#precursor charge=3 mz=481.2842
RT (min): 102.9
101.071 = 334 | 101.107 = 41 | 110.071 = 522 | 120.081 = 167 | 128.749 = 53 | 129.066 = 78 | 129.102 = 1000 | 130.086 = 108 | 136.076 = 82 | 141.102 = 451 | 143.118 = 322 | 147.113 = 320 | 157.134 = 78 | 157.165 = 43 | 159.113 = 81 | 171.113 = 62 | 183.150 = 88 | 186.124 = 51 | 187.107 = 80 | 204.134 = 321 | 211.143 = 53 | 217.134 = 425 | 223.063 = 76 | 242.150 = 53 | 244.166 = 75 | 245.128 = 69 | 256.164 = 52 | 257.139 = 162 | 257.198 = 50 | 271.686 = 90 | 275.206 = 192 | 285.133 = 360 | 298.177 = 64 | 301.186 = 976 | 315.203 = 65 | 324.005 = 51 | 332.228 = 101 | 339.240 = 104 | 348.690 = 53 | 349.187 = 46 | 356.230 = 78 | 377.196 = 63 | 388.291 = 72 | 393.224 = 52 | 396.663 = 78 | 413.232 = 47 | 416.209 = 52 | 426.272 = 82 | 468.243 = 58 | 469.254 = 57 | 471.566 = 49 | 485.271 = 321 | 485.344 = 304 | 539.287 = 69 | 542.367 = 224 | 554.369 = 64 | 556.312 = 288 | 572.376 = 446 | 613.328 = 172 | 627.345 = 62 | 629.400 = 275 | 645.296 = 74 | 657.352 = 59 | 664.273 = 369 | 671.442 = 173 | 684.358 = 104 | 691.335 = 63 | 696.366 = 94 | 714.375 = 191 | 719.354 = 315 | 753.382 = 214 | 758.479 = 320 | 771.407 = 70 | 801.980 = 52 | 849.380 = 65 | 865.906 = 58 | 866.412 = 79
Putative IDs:
1) [+57.0215]-KAVEAQSVSPLKK | moderate
2) K[+57.0215]AVEAQSVSPLKK | very low
The doubt is over which residue is modified.
Assignments, taking the likeliest candidate: imm. Q = 101.071, imm. K = 101.107, b_2-H2O++ = 120.081, y_1-H2O+ = 129.102, y_1-NH3+ = 130.086, y_1+ = 147.113, b_1+ = 186.124, y_2-H2O+ = 257.198, y_2+ = 275.206, int. SPL = 298.177, int. PLK = 339.240, b_3+ = 356.230, b_7-H2O++ = 377.196, y_3+ = 388.291, int. SPLK = 426.272, b_4-NH3+ = 468.243, b_4+ = 485.271, y_4+ = 485.344, b_5-NH3+ = 539.287, y_5-H2O+ = 554.369, b_5+ = 556.312, y_5+ = 572.376, y_6+ = 671.442, b_6+ = 684.358, b_7-H2O+ = 753.382, y_7+ = 758.479, b_7+ = 771.407

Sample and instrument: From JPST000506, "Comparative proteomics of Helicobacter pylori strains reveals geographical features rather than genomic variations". The sample: organism: Helicobacter pylori. The enzyme used for digestion was trypsin.